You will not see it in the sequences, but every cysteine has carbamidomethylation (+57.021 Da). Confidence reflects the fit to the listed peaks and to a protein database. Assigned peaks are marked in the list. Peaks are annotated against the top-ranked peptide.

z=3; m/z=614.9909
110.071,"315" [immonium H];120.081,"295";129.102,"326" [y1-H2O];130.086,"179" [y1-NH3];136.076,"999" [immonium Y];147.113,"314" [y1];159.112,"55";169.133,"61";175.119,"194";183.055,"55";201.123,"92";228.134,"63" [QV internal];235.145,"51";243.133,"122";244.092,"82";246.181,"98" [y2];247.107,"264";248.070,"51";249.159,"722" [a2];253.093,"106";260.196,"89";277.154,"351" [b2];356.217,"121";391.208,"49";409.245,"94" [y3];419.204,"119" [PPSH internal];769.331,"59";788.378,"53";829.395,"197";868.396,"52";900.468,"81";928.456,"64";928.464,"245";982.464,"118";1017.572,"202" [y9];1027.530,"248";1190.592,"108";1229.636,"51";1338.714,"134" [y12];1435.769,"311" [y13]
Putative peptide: YLMPPSHPGQQVVYVK
Probability: 90%
Modifications: none; Molecular formula: C86H131N21O22S; Bonds covered: 7 of 15; Residues whose order the peaks leave open: Y1-L2, P5-H7, P8-V13

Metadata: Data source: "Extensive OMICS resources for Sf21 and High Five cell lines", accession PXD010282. Species in the dataset: Spodoptera frugiperda and Trichoplusia ni. Recorded for this sample: strain: Sf21; material: cells; extract: tryptic peptides, high pH reversed-phase prefractionated; method: MaxQuant Andromeda peak list, HCD FTMS. Cleavage enzyme: trypsin. The software merged each recognised isotope cluster into one peak at charge 1.